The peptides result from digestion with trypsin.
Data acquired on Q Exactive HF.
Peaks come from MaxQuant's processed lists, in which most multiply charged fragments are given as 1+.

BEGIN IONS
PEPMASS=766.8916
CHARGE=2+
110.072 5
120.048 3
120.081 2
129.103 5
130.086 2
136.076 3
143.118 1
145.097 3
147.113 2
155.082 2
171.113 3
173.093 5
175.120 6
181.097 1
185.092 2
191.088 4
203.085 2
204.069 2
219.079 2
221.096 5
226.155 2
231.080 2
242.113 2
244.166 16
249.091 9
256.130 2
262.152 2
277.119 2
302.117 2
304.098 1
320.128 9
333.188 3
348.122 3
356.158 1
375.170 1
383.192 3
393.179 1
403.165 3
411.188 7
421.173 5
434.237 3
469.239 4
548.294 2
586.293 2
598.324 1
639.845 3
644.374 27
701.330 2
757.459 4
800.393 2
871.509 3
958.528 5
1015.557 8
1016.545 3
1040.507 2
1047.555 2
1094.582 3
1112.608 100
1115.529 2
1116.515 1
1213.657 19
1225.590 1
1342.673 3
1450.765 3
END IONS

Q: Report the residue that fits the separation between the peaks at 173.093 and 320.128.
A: Observed 147.035, residue mass 147.035, matched to methionine (M) with oxidation.

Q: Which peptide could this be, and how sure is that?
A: TAM[+15.9949]TPGSNLPLTASR
Chance of being right: 99%

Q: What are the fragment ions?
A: y1+ (175.120); y2+ (262.152); y3+ (333.188); y4+ (434.237); y6+ (644.374); y7+ (757.459); y8+ (871.509); y9+ (958.528); y10+ (1015.557); y11+ (1112.608); y12+ (1213.657); b2+ (173.093); b3+ (320.128); b4+ (421.173); y11-NH3++ (548.294); y12-H2O++ (598.324); y13-H2O+ (1342.673); b2-H2O+ (155.082); b3-CH4SO+ (256.130); b3-H2O+ (302.117); b4-H2O+ (403.165); a2+ (145.097); a4+ (393.179); internal-AM[+15.9949] (219.079); internal-M[+15.9949]T-CO (221.096); internal-M[+15.9949]T-H2O (231.080); internal-PGS (242.113); internal-M[+15.9949]T (249.091); internal-PGSN (356.158); internal-PGSNL (469.239)

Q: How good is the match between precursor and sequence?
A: Error in ppm: +1.4 (calculated m/z 766.8905).

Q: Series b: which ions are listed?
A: b2, b3 and b4.

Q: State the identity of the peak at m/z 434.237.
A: m/z 434.237 is labelled y4+, which refers to the last 4 residues (TASR), charge 1+.